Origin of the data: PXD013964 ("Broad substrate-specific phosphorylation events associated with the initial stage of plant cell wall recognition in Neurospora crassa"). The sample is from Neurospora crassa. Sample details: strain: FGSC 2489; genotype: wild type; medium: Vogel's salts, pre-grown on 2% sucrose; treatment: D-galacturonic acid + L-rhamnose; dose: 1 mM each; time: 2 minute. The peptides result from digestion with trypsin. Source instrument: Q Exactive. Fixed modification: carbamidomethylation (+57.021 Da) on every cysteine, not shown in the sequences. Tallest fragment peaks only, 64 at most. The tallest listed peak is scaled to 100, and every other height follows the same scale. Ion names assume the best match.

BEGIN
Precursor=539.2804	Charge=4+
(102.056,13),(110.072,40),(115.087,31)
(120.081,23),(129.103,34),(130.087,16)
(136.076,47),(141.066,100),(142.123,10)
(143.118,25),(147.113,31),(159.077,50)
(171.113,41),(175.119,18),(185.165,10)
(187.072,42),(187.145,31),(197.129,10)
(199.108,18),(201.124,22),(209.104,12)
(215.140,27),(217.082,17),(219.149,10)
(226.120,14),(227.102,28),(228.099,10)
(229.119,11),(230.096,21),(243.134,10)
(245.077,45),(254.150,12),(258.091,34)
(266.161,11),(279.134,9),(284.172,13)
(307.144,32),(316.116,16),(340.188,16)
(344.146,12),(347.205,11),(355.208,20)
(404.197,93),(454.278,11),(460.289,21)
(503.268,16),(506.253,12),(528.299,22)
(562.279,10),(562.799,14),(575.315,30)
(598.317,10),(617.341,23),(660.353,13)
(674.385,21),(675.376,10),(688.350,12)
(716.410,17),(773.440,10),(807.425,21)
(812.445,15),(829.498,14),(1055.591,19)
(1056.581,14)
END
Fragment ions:
147.113,y1
307.144,y2
404.197,y3
503.268,y4
187.072,b2
316.116,b3
688.350,b12++
129.103,y1-H2O
130.087,y1-NH3
159.077,a2
344.146,DEV internal
102.056,Imm-E
110.072,Imm-H
136.076,Imm-Y
Proposed peptide: ADEVLTHDRIPQYIVPCK [90%]
PTMs: only the fixed ones
Error: -0.7 ppm
Backbone bonds with an ion: 7 of 17
Organism: Neurospora crassa
Order not fixed by the main ion series: A1-D2, V4-Q12, Y13-I14